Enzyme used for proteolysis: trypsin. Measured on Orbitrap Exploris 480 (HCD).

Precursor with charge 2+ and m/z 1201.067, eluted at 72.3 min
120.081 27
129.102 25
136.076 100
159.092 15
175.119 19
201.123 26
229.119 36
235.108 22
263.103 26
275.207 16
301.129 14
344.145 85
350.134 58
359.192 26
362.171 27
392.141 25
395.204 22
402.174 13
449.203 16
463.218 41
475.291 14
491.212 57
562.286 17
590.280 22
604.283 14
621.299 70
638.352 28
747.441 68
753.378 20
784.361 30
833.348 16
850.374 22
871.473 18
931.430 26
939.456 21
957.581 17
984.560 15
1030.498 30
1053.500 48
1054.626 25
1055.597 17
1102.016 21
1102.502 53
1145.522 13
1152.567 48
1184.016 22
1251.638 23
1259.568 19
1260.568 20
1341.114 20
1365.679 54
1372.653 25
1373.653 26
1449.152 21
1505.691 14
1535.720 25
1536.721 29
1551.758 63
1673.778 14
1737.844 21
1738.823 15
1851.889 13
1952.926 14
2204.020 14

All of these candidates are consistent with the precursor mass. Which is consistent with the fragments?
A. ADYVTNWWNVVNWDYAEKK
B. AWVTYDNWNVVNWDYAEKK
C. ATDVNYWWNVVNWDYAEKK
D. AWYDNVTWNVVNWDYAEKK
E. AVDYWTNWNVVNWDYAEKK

Choice A, ADYVTNWWNVVNWDYAEKK. Number of matched b and y ions: 16 for A, 12 for B, 12 for C, 11 for D and 13 for E.

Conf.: very high, 98%
Labelled peaks:
136.076  imm Y
1551.758  y12
350.134  b3
1365.679  y11
1152.567  y9
1053.500  y8
638.352  y5
129.102  y1-H2O
1251.638  y10
850.374  b7
1737.844  y13
939.456  y7
753.378  y6
449.203  b4
275.207  y2
833.348  b7-NH3
159.092  imm W
1952.926  y15
475.291  y4
1851.889  y14
402.174  int(TNW)
Further peaks fit a co-eluting peptide: VEDFVITDGQEYPMSTNHYLNDVFYPEGYR, 3+, precursor 1200.21. Ions: y1 175.119, b2 229.119, b3 344.145, y3 395.204, b4 491.212, b5 590.280, y5 621.299, y6 784.361, y7 931.430, y8 1030.498, y9 1145.522, y10 1259.568, y11 1372.653, y12 1535.720